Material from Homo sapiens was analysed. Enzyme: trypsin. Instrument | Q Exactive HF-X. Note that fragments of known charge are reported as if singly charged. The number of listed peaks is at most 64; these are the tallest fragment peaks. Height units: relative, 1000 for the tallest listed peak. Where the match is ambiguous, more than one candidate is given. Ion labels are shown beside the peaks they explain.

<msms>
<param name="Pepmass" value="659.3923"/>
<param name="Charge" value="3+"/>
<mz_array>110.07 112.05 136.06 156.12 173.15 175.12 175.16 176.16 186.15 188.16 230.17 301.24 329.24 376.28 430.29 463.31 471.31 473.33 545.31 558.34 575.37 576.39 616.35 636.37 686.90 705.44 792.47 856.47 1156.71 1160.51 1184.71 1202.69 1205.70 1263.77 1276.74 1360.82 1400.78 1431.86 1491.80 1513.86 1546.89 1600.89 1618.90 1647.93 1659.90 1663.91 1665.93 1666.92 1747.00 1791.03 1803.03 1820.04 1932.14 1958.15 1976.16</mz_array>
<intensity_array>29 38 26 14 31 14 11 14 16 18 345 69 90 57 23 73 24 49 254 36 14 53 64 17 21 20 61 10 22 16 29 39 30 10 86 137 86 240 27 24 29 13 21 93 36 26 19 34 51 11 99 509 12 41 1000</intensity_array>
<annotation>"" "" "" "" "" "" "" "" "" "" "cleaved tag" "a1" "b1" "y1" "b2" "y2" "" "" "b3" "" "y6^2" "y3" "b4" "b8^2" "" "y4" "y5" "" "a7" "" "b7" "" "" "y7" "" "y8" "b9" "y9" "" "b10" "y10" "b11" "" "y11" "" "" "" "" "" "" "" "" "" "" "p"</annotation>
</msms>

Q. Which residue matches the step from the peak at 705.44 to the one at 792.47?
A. The difference is 87.03, which corresponds to serine (S), residue mass 87.03.

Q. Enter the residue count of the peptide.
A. The peptide has 12 residues.

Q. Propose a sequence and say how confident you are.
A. (tmt)-VTDAPNK(tmt)SEISK(tmt)
Certainty: 99%